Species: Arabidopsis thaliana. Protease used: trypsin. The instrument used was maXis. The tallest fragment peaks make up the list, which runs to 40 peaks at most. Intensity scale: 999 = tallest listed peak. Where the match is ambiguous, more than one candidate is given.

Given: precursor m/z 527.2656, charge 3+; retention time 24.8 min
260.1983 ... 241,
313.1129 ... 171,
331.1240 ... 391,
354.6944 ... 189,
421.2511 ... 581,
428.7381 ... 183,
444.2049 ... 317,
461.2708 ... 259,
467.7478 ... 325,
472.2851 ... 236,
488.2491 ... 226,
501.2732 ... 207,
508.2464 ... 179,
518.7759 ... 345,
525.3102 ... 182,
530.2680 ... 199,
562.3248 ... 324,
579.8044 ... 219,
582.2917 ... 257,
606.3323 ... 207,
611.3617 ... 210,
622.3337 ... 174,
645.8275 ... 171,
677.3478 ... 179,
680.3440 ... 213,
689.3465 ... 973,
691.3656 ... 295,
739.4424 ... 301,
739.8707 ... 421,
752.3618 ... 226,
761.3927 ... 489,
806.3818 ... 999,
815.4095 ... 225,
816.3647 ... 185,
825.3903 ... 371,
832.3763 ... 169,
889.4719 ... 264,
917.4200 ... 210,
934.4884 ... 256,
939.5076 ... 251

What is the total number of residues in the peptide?
Residue count: 14.

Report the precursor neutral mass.
The calculation (m/z − 1.00728) × 3 returns 1578.775 Da.

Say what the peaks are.
260.20 y_2
313.11 internal SDQ-H2O
331.12 internal SDQ
461.27 y_4
467.75 y_8++
562.32 y_5
579.80 y_10-NH3++
645.83 y_11++
680.34 y_12-H2O++
689.35 y_12++
691.37 y_6
739.87 y_13++
806.38 y_7
934.49 y_8

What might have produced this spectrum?
1. TTSDQLKDETSNLK	99%

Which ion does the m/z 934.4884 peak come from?
Peak m/z 934.4884 -> y_8: the last 8 residues (KDETSNLK), charge 1+.

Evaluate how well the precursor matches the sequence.
theoretical_mz=527.2652; error=+0.8 ppm.

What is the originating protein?
COP1-interactive protein 1 (CIP1, F4JZY1), residues 252 to 265; the same sequence is also encoded elsewhere (other genes: 4).